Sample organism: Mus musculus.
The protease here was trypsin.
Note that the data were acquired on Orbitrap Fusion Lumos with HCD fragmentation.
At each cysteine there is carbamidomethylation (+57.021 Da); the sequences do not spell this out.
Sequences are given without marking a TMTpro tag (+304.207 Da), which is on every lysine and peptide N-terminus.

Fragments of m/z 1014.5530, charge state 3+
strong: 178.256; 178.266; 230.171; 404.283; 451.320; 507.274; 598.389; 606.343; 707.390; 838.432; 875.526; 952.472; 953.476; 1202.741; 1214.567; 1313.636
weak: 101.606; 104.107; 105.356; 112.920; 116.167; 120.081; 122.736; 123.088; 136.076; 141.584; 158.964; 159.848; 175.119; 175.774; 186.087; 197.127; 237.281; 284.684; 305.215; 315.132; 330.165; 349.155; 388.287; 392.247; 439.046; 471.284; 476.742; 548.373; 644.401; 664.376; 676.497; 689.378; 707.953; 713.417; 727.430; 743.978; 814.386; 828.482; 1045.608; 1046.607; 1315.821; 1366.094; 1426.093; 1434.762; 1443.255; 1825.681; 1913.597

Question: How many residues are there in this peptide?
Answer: 19 residues.

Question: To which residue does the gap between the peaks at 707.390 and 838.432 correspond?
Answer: The gap equals 131.042 and corresponds to methionine (M), which has a residue mass of 131.040.

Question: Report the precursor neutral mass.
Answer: Using (m/z − 1.00728) × 3, the mass is 3040.637 Da.

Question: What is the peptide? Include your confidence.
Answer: SDVTMNFDVENAVLGKDFK
Match confidence: very high, 99%

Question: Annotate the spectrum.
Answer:
y_1: 451.32
y_2: 598.39
y_3: 713.42
y_5: 1202.74
y_6: 1315.82
y_7++: 707.95
b_1: 392.25
b_2: 507.27
b_3: 606.34
b_4: 707.39
b_5: 838.43
b_6: 952.47
b_8: 1214.57
b_9: 1313.64
b_4-H2O: 689.38
internal ENA: 315.13
Imm-F: 120.08
tag ion: 305.22
b_6 M+1: 953.48

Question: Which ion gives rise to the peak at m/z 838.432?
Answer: The ion b_5 accounts for m/z 838.432: the first 5 residues (SDVTM), charge 1+.

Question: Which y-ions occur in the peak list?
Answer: y1, y2, y3, y5, y6 and y7.

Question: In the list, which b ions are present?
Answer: b1, b2, b3, b4, b5, b6, b8 and b9.